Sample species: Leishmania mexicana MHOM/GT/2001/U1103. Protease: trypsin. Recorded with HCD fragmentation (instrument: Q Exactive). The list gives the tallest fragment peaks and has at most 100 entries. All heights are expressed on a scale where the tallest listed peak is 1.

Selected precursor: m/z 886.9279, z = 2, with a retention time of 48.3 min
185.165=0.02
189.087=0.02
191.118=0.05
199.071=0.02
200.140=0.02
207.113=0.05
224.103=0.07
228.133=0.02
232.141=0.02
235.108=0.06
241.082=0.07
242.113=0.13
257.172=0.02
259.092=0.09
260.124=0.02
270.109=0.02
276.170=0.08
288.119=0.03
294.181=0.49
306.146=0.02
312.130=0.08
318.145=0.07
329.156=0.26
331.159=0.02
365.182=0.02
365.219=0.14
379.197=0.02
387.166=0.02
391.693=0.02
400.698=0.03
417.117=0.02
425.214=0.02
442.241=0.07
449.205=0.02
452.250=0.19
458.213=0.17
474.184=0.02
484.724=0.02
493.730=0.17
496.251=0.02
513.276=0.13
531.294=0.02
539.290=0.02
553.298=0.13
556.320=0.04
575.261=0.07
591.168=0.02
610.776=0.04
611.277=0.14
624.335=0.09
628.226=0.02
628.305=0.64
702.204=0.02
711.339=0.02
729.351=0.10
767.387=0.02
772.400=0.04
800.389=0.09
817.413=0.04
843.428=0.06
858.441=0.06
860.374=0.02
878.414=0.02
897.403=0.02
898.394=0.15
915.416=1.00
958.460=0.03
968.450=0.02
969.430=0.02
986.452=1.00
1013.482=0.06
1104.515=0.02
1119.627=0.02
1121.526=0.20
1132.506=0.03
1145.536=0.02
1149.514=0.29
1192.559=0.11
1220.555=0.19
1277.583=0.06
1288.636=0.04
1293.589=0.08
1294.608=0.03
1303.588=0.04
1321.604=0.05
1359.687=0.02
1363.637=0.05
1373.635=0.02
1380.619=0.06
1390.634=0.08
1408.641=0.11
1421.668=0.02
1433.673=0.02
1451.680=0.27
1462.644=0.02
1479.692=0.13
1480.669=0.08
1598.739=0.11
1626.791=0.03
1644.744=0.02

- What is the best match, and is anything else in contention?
  * RGDIADTADAYATSAFK | firm

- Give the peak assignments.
  294.18 (y2) | 365.22 (y3) | 452.25 (y4) | 553.30 (y5) | 624.34 (y6) | 858.44 (y8) | 1145.54 (y11) | 329.16 (b3) | 442.24 (b4) | 513.28 (b5) | 628.31 (b6) | 729.35 (b7) | 800.39 (b8) | 400.70 (b8 2+) | 915.42 (b9) | 458.21 (b9 2+) | 986.45 (b10) | 493.73 (b10 2+) | 1149.51 (b11) | 575.26 (b11 2+) | 1220.56 (b12) | 610.78 (b12 2+) | 1321.60 (b13) | 1408.64 (b14) | 276.17 (y2-H2O) | 1598.74 (y16-H2O) | 312.13 (b3-NH3) | 425.21 (b4-NH3) | 496.25 (b5-NH3) | 611.28 (b6-NH3) | 711.34 (b7-H2O) | 391.69 (b8-H2O 2+) | 897.40 (b9-H2O) | 898.39 (b9-NH3) | 449.21 (b9-H2O 2+) | 968.45 (b10-H2O) | 969.43 (b10-NH3) | 484.72 (b10-H2O 2+) | 1303.59 (b13-H2O) | 1390.63 (b14-H2O) | 1462.64 (b15-NH3) | 958.46 (a10) | 1121.53 (a11) | 1192.56 (a12) | 878.41 (p-NH3 2+) | 189.09 (internal TS) | 207.11 (internal AY-CO) | 235.11 (internal AY) | 242.11 (internal ATS-H2O) | 260.12 (internal ATS) | 270.11 (internal ADT-H2O) | 288.12 (internal ADT) | 306.15 (internal AYA) | 331.16 (internal ATSA)